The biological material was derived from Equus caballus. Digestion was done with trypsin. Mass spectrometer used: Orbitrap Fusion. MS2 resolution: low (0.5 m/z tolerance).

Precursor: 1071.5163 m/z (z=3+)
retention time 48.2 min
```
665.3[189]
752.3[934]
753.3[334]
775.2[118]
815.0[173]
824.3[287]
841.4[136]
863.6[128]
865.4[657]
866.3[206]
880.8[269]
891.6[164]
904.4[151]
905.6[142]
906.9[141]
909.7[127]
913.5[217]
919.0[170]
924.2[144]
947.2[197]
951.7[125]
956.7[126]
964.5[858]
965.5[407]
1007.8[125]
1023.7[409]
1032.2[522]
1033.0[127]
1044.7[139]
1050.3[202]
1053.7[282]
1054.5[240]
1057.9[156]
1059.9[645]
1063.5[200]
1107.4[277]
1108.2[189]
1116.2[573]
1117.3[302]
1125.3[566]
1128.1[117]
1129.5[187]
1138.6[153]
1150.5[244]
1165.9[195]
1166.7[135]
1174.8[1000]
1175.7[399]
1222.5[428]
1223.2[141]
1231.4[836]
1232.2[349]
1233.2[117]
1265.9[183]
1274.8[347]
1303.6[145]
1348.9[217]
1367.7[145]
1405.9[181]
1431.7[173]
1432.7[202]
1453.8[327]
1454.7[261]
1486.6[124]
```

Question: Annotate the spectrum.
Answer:
665.3 → y5
752.3 → y6 +S
865.4 → y7 +L
964.5 → y8 +V
1063.5 → y9 +V
1150.5 → y10 +S
1453.8 → y13 +SDT
891.6 → y16(2+) +SQI
1303.6 → b10
1431.7 → b11 +Q
824.3 → b13(2+) +SQ
880.8 → b14(2+) +I
924.2 → b15(2+) +S
1032.2 → b17(2+) +DT
1125.3 → b19(2+) +SV
1174.8 → b20(2+) +V
1231.4 → b21(2+) +L
1274.8 → b22(2+) +S
1405.9 → b24(2+) +M[Oxidation]D
815.0 → b13-18(2+)
1116.2 → b19-18(2+)
753.3 → y6 M+1
866.3 → y7 M+1
965.5 → y8 M+1
1454.7 → y13 M+1

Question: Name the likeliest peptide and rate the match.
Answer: QLYEEEIRELQSQISDTSVVLSM[Oxidation]DNNR
Chance of being right: 99%